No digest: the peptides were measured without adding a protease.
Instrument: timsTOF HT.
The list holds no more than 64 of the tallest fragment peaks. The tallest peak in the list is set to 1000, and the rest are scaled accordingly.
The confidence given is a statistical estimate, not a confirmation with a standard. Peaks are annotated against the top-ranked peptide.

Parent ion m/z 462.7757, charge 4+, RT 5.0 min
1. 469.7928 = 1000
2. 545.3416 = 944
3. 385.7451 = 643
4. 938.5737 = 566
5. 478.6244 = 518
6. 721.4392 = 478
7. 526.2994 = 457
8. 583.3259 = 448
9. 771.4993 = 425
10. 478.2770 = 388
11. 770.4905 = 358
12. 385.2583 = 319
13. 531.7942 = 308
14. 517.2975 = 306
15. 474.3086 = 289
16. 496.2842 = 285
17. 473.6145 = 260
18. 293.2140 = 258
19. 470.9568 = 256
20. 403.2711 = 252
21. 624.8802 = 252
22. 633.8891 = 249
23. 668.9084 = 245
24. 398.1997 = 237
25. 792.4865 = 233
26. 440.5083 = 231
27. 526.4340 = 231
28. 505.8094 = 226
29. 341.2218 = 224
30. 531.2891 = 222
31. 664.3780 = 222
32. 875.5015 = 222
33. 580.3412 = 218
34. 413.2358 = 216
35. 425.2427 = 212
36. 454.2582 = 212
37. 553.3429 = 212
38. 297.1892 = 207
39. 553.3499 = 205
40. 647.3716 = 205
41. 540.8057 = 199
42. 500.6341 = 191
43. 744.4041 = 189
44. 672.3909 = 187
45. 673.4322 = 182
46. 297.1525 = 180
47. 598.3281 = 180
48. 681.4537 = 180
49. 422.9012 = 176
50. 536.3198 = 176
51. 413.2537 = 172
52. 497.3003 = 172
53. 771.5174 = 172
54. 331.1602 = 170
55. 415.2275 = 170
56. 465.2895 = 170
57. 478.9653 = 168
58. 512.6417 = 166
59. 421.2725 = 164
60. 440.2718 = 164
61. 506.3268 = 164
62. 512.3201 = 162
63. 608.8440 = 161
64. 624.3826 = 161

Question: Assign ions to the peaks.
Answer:
403.2711  y4
474.3086  y5 +A
545.3416  y6 +A
673.4322  y7 +K
770.4905  y8 +P
385.7451  y8²⁺
421.2725  y9²⁺ +A
938.5737  y10 +P
469.7928  y10²⁺
668.9084  y14²⁺
478.6244  y15³⁺ +P
415.2275  b4
583.3259  b6 +PA
385.2583  y4-H2O
624.8802  y13-NH3²⁺
297.1525  b3-NH3
398.1997  b4-NH3
531.2891  b11-NH3²⁺
536.3198  PAPKAA internal
553.3499  PKAAGK internal

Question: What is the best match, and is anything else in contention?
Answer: GQKTPAQKAPAPKAAGKKA
Confidence in the match: very strong, 99%

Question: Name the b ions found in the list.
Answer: b4 and b6.

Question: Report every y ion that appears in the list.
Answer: y4, y5, y6, y7, y8, y9, y10, y14 and y15.

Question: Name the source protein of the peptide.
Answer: Large ribosomal subunit protein eL14 (Rpl14, Q9CR57), residues 199 to 217 (not unique: other genes encoding it, 1).